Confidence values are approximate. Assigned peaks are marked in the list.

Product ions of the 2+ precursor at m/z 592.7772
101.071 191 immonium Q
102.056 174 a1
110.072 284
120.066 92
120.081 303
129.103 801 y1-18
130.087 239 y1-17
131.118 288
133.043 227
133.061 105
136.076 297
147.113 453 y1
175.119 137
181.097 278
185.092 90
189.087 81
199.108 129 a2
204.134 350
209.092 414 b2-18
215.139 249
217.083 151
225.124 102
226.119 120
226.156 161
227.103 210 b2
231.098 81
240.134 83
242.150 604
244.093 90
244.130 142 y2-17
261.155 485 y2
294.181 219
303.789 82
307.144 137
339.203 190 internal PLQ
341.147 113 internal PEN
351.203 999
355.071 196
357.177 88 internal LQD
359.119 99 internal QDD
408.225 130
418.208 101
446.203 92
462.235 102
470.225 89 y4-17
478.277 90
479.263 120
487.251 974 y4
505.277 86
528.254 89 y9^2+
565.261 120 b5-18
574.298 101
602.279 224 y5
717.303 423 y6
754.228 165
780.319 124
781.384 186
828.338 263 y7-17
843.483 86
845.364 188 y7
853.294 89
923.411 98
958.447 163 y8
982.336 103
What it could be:
1. EPLQDDPENK: near certain
PTMs: none
Elemental formula: C49H77N13O21
Calculated monoisotopic mass: 1183.5357 Da
Precursor mass error: +3.5 ppm
Share of listed intensity explained: 46%
Cleavages seen: 8 of 9
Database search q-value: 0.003
From protein: dCMP deaminase (LOC116286949, A0A6P8H219)
Residues: 438-447
Peptide ends: one end was not made by the enzyme
Stretches of unproven order: P7-E8

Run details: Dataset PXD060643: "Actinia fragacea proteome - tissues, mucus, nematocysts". Taxon: Actinia fragacea. Sample details: extract: SDT buffer protein extract, trypsin digest. Cleavage enzyme: trypsin. Instrument and fragmentation method: Q Exactive HF, HCD.